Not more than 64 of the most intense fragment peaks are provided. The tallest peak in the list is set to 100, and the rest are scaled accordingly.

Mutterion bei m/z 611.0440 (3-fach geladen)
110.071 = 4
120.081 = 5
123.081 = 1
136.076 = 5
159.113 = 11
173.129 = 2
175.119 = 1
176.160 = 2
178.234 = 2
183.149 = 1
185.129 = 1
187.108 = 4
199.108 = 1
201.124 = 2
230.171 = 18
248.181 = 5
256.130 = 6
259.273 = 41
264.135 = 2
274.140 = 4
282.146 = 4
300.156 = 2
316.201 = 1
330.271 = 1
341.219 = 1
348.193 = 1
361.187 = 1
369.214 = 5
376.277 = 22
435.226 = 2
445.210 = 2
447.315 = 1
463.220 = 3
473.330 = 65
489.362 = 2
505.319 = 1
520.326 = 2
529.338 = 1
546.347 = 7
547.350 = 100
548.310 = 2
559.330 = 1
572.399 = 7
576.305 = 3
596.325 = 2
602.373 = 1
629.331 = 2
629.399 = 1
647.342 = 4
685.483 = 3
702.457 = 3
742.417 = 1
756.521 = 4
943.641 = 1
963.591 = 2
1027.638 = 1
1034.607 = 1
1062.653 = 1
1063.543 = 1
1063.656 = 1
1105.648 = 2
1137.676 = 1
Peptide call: SVSLLPTTYIAIVPK(+229.16), firm, 99%
Mods: a TMT 6/10/11-plex tag on K15; Calculated monoisotopic mass: 1830.1069 Da; Precursor mass error: +1.8 ppm; Share of listed intensity explained: 44%; Bonds covered: 7 of 14; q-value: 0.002; Organism: Bacillus subtilis; Residues whose order the peaks leave open: S1-V2, L4-I10
Peak labels: immonium Y 136.076 | a2 159.113 | b2 187.108 | tag ion 230.171 | b3-H2O 256.130 | b3 274.140 | internal-PTT-H2O 282.146 | internal-PTT 300.156 | internal-YIA 348.193 | b4-H2O 369.214 | y1 376.277 | internal-PTTY 463.220 | y2 473.330 | y3 572.399 | internal-PTTYI 576.305 | internal-PTTYIA 647.342 | y4 685.483 | y5 756.521

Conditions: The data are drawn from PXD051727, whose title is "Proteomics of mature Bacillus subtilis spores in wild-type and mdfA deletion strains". Source organism: Bacillus subtilis PY79. Recorded for this sample: strain: PY79; material: mature spores; extract: high pH reversed-phase peptide fraction; fraction: 6. Proteins were digested with trypsin. The instrument in this experiment was Orbitrap Fusion.